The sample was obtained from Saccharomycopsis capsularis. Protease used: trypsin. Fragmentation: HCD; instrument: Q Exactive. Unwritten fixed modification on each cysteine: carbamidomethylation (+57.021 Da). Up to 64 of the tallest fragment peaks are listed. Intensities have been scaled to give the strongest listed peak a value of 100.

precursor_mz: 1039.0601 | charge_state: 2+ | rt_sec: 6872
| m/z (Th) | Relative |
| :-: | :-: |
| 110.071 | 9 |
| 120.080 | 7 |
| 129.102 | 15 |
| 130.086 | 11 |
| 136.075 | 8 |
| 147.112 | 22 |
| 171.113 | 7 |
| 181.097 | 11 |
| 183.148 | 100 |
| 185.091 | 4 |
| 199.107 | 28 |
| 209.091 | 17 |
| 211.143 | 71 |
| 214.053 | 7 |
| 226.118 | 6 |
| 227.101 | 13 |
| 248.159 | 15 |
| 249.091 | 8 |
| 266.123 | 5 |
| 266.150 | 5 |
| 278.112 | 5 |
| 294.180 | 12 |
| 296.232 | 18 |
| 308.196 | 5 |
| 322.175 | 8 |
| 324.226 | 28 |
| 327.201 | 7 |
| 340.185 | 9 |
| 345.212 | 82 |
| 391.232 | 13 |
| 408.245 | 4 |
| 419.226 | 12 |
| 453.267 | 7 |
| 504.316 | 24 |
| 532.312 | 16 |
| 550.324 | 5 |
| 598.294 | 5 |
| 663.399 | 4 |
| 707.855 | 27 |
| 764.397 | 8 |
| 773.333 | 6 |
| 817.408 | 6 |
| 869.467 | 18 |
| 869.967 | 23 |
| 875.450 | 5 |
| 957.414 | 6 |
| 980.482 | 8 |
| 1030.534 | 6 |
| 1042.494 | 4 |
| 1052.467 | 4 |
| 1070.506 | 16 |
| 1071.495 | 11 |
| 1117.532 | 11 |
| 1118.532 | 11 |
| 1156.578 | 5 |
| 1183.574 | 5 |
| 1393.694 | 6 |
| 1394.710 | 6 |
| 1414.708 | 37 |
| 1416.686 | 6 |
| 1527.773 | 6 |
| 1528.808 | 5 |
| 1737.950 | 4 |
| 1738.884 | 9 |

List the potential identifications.
EPIPILPTVHYNMGGIPTK
Assignment confidence: 99%
Also possible: -

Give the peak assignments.
immonium H (110.071); y1-H2O (129.102); y1-NH3 (130.086); immonium Y (136.075); y1 (147.112); internal-GI (171.113); internal-PI-CO (183.148); a2 (199.107); b2-H2O (209.091); internal-PI (211.143); b2 (227.101); y2 (248.159); internal-YN (278.112); internal-PIP (308.196); b3-H2O (322.175); internal-IPI (324.226); y3-H2O (327.201); b3 (340.185); y3 (345.212); b4-H2O (419.226); b5-H2O (532.312); b5 (550.324); internal-PTVHY (598.294); b6 (663.399); y13²⁺ (707.855); y14²⁺ (764.397); y8 (817.408); y16²⁺ (869.467); y16²⁺+i (869.967); y9 (980.482); precursor-NH3²⁺ (1030.534); y10 (1117.532); y10+i (1118.532); y13 (1414.708); y14 (1527.773); y16 (1737.950)

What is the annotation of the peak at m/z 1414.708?
At m/z 1414.708 the ion is y13, which denotes the last 13 residues (PTVHYNMGGIPTK), charge 1+.

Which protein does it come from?
Succinate dehydrogenase [ubiquinone] flavoprotein subunit, mitochondrial (DASC09_063460, A0AAV5QX09, Saccharomycopsis crataegensis), residues 395 to 413.

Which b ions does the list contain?
b2, b3, b5 and b6.

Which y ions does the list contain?
y1, y2, y3, y8, y9, y10, y13, y14 and y16.